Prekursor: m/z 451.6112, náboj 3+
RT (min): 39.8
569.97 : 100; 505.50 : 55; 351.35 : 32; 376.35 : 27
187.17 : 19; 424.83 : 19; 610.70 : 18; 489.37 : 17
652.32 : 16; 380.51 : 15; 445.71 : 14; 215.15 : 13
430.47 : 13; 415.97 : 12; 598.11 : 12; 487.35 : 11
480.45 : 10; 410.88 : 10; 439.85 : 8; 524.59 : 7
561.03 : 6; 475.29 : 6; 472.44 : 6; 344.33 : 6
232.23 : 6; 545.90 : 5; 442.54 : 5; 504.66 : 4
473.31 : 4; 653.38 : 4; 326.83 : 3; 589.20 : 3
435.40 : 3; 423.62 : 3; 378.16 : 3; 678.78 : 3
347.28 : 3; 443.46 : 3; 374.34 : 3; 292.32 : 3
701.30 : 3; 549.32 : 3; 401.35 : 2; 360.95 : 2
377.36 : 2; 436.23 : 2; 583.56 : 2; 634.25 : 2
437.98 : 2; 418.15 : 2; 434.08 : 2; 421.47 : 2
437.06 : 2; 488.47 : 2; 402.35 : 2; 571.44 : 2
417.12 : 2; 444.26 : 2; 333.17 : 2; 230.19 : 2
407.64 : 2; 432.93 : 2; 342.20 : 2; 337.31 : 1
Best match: (tmt)-ETQIYIK(tmt) (leaning)
Neutral mass: 1351.812 Da
Annotated peaks: 351.35 b4++; 376.35 y1; 489.37 y2 or b6++; 652.32 y3; 445.71 precursor-H2O+++; 480.45 b6-H2O++; 653.38 y3 M+1; 701.30 b4; 377.36 y1 M+1

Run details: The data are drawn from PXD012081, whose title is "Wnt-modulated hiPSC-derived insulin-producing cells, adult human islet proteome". Origin (species): Homo sapiens. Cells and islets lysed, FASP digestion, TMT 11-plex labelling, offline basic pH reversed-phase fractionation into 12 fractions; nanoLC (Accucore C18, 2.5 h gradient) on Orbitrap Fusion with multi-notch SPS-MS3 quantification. Conditions of this sample: run type: fraction series; material: hiPSC-derived pancreatic endocrine cells and adult pancreatic islets (mixed in TMT pool); extract: basic pH reversed-phase peptide fraction. The digestion used trypsin. Tandem mass spectra were obtained on Orbitrap Fusion by means of CID fragmentation. The fragment scans are low resolution (about ±0.5 m/z).